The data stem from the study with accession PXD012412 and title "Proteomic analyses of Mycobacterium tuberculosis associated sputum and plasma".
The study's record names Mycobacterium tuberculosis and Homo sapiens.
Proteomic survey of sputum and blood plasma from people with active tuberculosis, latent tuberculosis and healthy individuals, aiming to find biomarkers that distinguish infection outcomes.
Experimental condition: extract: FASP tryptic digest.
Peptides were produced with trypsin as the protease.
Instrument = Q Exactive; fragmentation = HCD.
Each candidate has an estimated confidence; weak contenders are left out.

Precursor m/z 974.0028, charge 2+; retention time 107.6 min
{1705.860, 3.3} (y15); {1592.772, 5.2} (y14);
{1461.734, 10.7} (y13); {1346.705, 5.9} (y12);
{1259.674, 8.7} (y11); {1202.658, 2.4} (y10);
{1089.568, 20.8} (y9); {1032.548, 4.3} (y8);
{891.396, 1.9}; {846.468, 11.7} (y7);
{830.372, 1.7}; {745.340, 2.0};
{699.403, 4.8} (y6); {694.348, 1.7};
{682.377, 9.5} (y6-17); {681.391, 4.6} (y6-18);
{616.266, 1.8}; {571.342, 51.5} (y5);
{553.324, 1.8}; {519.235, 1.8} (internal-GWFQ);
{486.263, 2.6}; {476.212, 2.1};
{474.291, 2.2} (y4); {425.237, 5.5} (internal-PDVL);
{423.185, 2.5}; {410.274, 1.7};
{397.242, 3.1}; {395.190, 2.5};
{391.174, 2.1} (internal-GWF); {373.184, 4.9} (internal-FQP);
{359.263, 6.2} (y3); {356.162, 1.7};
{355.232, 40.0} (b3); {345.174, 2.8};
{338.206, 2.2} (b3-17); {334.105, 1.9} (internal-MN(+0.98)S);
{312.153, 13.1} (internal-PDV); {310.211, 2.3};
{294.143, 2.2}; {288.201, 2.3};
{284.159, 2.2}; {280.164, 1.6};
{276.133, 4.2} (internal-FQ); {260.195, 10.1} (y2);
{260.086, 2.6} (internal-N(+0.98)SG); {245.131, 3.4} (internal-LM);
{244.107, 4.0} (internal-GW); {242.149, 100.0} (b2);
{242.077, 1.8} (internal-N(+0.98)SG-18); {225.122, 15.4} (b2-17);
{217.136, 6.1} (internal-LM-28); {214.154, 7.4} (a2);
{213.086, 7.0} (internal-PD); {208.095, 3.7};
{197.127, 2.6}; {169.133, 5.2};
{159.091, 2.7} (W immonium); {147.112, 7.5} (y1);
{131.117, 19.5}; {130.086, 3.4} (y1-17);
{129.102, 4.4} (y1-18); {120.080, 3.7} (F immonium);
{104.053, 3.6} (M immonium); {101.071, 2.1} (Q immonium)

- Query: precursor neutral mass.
  A neutral mass of 1945.991 Da follows from (m/z − 1.00728) × 2.

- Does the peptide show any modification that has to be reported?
  Yes, it has deamidation on N5.

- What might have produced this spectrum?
  IQLMN(+0.98)SGIGWFQPDVLK (99%)

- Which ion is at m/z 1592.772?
  Peak at m/z 1592.772, assigned y14: the last 14 residues (MNSGIGWFQPDVLK), charge 1+.

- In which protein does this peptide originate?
  BPI fold-containing family B member 1 (BPIFB1, Q8TDL5, Homo sapiens), residues 407 to 423.

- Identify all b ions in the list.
  b2 and b3.

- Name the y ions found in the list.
  y1, y2, y3, y4, y5, y6, y7, y8, y9, y10, y11, y12, y13, y14 and y15.